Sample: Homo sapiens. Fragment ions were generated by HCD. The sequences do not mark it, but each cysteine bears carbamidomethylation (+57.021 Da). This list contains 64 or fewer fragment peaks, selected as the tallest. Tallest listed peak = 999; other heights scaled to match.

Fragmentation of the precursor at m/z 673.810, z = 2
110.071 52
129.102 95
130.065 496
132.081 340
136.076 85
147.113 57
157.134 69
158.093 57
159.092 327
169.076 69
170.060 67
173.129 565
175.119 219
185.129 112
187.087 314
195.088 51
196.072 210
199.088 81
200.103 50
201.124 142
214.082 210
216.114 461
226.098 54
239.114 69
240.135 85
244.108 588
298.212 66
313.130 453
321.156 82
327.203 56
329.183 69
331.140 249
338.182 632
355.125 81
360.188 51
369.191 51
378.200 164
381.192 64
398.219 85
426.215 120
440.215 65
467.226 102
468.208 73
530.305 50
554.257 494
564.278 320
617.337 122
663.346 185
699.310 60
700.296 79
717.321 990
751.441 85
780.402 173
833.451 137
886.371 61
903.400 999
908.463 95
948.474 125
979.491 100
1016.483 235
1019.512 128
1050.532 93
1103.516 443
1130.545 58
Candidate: GWSLWYSEYR, secure, 99%
PTMs: none
Elemental formula: C65H83N15O17
Calculated monoisotopic mass: 1345.6091 Da
Protein's organism: Homo sapiens
Precursor neutral mass: 1345.605 Da
Order not fixed by the main ion series: G1-W2
Fragment matches:
- y6, 903.400
- y5, 717.321
- y2, 338.182
- b2, 244.108
- internal SL-CO, 173.129
- y4, 554.257
- a2, 216.114
- b3-H2O, 313.130
- y8, 1103.516
- immonium W, 159.092
- b3, 331.140
- y7, 1016.483
- y1, 175.119
- internal SL, 201.124
- b4-H2O, 426.215
- y3, 467.226
- immonium Y, 136.076
- y2-NH3, 321.156
- y5-NH3, 700.296
- y6-NH3, 886.371
- y5-H2O, 699.310
- y1-NH3, 158.093
- b2-H2O, 226.098